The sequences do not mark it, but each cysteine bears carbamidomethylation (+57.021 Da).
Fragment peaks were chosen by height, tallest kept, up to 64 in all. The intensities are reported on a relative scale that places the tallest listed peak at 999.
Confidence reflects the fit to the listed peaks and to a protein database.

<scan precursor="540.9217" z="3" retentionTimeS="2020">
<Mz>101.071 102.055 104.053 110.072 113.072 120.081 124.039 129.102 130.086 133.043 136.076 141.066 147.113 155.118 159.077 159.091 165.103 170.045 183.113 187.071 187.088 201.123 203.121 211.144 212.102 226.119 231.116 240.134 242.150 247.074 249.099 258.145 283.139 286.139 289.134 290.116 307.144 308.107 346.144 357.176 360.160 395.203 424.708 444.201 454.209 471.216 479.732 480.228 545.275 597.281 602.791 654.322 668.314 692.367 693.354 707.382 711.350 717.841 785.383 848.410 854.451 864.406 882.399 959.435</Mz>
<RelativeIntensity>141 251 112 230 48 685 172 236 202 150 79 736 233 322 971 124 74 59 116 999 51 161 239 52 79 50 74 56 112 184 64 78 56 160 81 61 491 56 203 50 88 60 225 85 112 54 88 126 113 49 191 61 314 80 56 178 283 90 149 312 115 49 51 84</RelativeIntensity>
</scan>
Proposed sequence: GEVMDLQHGSLFCK (prob. 99%)
PTMs: only the fixed ones
Theoretical neutral mass: 1619.7436 Da
Explained intensity: 74%
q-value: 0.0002
Precursor neutral mass: 1619.743 Da
Ions assigned: 101.071 (imm. Q); 102.055 (imm. E); 104.053 (imm. M); 110.072 (imm. H); 120.081 (imm. F); 129.102 (y_1-H2O); 130.086 (y_1-NH3); 133.043 (imm. C(cam)); 147.113 (y_1); 159.077 (a_2); 183.113 (int. SL-H2O); 187.071 (b_2); 201.123 (int. SL); 203.121 (int. VM-CO); 231.116 (int. VM); 242.150 (int. LQ); 247.074 (int. MD); 258.145 (a_3); 286.139 (b_3); 289.134 (y_2-H2O); 290.116 (y_2-NH3); 307.144 (y_2); 308.107 (int. FC); 346.144 (int. VMD); 357.176 (int. DLQ); 360.160 (int. EVM); 395.203 (int. HGSL); 424.708 (y_7++); 454.209 (y_3); 479.732 (y_8-H2O++); 480.228 (y_8-NH3++); 545.275 (y_9++); 602.791 (y_10++); 654.322 (y_5); 668.314 (y_11++); 711.350 (y_6); 717.841 (y_12++); 848.410 (y_7); 959.435 (y_8-NH3)

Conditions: The sample originates from Salmo salar. The sample: material: blood serum. Proteins were cut into peptides with trypsin. Fragmentation: HCD; instrument: Q Exactive.